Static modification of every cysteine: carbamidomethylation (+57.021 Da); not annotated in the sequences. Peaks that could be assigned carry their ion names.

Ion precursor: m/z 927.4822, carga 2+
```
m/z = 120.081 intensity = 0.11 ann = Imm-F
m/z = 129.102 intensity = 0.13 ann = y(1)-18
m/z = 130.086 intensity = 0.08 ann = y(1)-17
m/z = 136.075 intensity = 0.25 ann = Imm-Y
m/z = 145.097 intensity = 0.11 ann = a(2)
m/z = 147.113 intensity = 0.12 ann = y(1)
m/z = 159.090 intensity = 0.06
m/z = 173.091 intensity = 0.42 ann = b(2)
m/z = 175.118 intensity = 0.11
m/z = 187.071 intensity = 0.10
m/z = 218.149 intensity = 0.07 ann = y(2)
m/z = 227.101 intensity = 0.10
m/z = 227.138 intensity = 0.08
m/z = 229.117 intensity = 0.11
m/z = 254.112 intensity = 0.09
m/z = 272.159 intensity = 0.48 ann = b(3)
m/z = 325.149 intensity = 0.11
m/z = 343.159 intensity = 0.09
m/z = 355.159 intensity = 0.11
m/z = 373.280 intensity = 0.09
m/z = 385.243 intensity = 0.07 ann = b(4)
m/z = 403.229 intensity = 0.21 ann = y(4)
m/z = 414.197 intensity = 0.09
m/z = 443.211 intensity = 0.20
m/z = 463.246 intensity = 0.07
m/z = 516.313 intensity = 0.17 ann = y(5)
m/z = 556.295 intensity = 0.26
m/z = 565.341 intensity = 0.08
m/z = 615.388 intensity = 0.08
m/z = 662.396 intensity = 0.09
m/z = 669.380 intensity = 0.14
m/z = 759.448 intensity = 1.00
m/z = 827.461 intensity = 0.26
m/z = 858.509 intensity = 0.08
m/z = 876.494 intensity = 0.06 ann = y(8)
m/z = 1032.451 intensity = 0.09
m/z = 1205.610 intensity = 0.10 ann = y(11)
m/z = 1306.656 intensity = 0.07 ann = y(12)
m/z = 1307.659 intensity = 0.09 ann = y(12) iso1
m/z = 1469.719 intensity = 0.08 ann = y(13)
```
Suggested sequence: TAVIYTAEENFVIGQAK 0.99
Calculated monoisotopic mass: 1852.9571 Da; Error: -3.9 ppm; Backbone bonds with an ion: 10 of 16; Species: Mus musculus; Residues whose order the peaks leave open: T1-A2, A7-E9, N10-V12, G14-Q15

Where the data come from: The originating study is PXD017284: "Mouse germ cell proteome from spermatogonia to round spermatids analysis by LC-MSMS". This sample is of Mus musculus origin. Recorded for this sample: material: male germ cells; fraction: fraction 2. The digesting enzyme was trypsin. Instrument: Q Exactive HF (fragmentation by HCD).